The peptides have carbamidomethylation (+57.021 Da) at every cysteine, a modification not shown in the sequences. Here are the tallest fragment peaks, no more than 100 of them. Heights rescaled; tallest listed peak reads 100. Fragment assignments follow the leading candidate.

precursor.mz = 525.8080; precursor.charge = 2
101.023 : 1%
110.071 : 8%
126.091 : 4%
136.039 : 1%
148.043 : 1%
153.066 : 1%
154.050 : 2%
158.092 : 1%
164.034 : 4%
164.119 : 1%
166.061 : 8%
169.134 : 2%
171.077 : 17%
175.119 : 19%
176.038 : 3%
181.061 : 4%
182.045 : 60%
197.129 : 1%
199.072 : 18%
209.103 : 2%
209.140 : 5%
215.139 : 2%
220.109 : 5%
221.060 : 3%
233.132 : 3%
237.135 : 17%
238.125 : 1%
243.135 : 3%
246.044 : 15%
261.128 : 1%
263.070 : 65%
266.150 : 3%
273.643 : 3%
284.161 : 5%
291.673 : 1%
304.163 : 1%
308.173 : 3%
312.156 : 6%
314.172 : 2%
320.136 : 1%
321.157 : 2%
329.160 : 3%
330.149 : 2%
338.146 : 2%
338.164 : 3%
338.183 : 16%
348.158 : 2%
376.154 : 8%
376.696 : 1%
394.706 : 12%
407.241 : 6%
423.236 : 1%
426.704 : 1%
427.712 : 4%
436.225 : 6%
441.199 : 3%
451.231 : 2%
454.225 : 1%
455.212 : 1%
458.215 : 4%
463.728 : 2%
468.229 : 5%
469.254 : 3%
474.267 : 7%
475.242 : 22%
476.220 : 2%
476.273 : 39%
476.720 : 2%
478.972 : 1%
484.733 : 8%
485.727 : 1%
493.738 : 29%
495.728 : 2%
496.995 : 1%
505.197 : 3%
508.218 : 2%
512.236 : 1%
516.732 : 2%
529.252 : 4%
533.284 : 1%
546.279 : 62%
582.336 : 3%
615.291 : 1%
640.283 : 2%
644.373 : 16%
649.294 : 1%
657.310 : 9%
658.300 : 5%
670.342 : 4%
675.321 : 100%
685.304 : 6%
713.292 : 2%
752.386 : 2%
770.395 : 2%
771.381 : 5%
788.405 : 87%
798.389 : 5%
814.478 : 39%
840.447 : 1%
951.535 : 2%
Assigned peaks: [(175.12, "y1 +R"), (304.16, "y2 +E"), (474.27, "y4 +GI"), (644.37, "y5 +K[Acetyl]"), (814.48, "y6 +K[Acetyl]"), (951.54, "y7 +H"), (476.27, "y7²⁺"), (237.14, "b2 +VH"), (407.24, "b3 +K[Acetyl]"), (158.09, "y1-NH3"), (209.14, "a2"), (110.07, "imm H"), (126.09, "imm K(ac)-NH3")]
Possible peptides: {"VHK[Acetyl]K[Acetyl]GIER": 0.90}
Formula: C46H79N15O13 | Calculated monoisotopic mass: 1049.5982 Da | Error: +3.1 ppm | Explained intensity: 19% | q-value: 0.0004 | Species: Saccharomyces cerevisiae | Measured neutral mass: 1049.601 Da

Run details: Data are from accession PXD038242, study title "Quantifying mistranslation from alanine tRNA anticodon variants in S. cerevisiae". The biological material was derived from Saccharomyces cerevisiae. Recorded for this sample: material: cells; medium: medium lacking leucine and uracil. Protein cleavage by trypsin. The instrument in this experiment was Orbitrap Eclipse; ions were fragmented by HCD.